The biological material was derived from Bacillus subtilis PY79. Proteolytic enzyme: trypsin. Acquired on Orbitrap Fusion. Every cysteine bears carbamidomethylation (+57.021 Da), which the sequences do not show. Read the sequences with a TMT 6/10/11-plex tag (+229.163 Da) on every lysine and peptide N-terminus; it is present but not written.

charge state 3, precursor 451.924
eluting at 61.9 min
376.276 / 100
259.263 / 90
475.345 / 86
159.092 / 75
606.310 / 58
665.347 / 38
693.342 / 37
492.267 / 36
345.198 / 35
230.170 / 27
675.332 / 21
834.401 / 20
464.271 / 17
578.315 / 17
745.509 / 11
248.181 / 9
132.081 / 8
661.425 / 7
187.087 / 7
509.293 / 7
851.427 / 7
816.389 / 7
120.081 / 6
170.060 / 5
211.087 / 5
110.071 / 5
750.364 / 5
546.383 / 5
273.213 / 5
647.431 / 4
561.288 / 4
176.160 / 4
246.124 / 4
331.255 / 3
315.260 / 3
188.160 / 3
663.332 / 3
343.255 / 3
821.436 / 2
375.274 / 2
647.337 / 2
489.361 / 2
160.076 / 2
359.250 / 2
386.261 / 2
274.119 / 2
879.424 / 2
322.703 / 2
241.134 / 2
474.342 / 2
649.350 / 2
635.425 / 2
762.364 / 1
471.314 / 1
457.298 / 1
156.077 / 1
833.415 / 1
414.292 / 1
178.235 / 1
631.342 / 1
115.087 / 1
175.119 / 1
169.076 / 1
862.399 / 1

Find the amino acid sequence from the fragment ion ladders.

The precursor at m/z 451.924, charge 3+, has a neutral mass of 1352.750 Da.

y series from the C-terminal end, starting value H2O + H+ (19.018):
y1 376.276: +357.258 = K(+229.16)
y2 475.345: +99.069 = V
y3 661.425: +186.080 = W
MH+ - last y ion: 692.33 = a gap, not read here

The b series is read from the N-terminus and starts from a proton (1.007):
b1 345.198: +344.191 = D with the terminal +229.16
b2 492.267: +147.069 = F
b3 606.310: +114.043 = N
b4 693.342: +87.032 = S
b5 879.424: +186.082 = W
Subtracting water and the last b ion from MH+: 456.32 = a gap that could be K(+229.16) + V

Assigned peptide DFNSWVK, theoretical mass 1352.749 Da.

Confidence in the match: 99%
Assignments: 376.276 = y1 +K, 475.345 = y2 +V, 661.425 = y3 +W, 345.198 = b1 +D, 492.267 = b2 +F, 606.310 = b3 +N, 693.342 = b4 +S, 879.424 = b5 +W, 359.250 = y1-NH3, 322.703 = y3-NH3++, 675.332 = b4-H2O, 862.399 = b5-NH3, 464.271 = a2, 578.315 = a3, 665.347 = a4, 851.427 = a5, 246.124 = internal-SW-CO, 274.119 = internal-SW, 120.081 = immonium F, 159.092 = immonium W, 230.170 = cleaved tag